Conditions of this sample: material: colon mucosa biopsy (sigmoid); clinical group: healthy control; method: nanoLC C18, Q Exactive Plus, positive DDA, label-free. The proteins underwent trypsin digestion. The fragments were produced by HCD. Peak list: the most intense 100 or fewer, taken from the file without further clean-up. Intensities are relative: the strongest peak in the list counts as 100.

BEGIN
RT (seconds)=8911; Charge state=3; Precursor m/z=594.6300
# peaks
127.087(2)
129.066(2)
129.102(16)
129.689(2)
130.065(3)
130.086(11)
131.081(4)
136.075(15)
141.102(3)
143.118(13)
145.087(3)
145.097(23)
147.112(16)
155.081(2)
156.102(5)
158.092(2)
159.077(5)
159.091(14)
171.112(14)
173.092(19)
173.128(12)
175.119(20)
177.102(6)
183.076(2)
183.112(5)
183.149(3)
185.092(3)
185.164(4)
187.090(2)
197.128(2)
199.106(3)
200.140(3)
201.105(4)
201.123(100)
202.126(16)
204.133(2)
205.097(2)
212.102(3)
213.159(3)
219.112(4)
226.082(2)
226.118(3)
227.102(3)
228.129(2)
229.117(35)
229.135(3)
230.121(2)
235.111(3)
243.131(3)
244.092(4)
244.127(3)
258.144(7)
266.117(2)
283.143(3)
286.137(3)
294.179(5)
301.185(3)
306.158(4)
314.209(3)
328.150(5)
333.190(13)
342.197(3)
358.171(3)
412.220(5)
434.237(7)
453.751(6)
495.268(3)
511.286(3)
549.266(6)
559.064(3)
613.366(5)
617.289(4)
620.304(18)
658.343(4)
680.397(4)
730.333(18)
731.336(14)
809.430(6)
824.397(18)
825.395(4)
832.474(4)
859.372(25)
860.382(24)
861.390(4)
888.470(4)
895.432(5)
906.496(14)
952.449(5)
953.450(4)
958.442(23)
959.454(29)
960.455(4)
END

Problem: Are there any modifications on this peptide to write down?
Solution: Yes. Mods: deamidation on N15.

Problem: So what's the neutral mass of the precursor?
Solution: Multiplying (m/z − 1.00728) by 3 gives a neutral mass of 1780.868 Da.

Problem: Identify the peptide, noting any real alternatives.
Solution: TASGLVEATGAGFAN[Deamidated]TWK
Match confidence: high, 99%

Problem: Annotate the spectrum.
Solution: 129.102 [y(1)-H2O]; 130.086 [y(1)-NH3]; 145.097 [a(2)]; 147.112 [y(1)]; 155.081 [b(2)-H2O]; 159.091 [imm. W]; 173.092 [b(2)]; 258.144 [internal SGL]; 333.190 [y(2)]; 412.220 [b(5)-H2O]; 434.237 [y(3)]; 511.286 [b(6)-H2O]; 549.266 [y(4)]; 620.304 [y(5)]; 658.343 [b(7)]; 824.397 [y(7)]; 825.395 [y(7) isotope]; 895.432 [y(8)]; 952.449 [y(9)]; 953.450 [y(9) isotope]

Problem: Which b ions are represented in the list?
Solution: b2 and b7.

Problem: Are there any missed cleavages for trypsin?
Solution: None were missed.

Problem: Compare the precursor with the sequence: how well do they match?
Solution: A theoretical m/z of 594.6283 puts the error at +2.8 ppm.